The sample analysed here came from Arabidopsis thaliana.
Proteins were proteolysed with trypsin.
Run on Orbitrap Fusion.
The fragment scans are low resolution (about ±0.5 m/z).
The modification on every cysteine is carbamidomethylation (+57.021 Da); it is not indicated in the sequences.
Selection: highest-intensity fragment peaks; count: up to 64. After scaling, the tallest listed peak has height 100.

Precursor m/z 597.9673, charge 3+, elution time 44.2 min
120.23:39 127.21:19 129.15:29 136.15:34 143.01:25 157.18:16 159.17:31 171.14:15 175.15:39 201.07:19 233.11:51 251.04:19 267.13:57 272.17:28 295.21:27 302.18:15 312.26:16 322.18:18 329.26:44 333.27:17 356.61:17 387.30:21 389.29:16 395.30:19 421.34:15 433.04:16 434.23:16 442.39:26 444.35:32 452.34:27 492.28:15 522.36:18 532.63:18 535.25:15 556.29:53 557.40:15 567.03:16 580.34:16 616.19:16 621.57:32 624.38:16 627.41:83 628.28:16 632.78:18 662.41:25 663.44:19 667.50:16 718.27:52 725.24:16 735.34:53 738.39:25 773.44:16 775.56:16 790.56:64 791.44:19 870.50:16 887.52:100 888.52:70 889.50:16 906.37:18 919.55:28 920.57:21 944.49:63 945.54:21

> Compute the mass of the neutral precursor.
M = (m/z − 1.00728) × 3 = 1790.880 Da.

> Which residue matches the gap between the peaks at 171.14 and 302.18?
A residue mass of 131.04, that of methionine (M), matches the observed gap of 131.04.

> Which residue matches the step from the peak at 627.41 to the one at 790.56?
It works out to 163.15, which fits tyrosine (Y) (residue mass 163.06).

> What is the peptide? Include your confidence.
LGMFDGNLGPYANLGPR
Confidence: 99%

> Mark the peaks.
175.15: y1, 272.17: y2, 329.26: y3, 442.39: y4, 556.29: y5, 627.41: y6, 790.56: y7, 887.52: y8, 444.35: y8++, 944.49: y9, 171.14: b2, 302.18: b3, 735.34: b7, 157.18: y1-H2O, 773.44: y7-NH3, 870.50: y8-NH3, 120.23: F immonium, 136.15: Y immonium, 557.40: y5 isotope, 628.28: y6 isotope, 791.44: y7 isotope, 888.52: y8 isotope, 945.54: y9 isotope

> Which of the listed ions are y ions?
y1, y2, y3, y4, y5, y6, y7, y8 and y9.

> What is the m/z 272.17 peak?
Ion y2 is the peak at m/z 272.17: the last 2 residues (PR), charge 1+.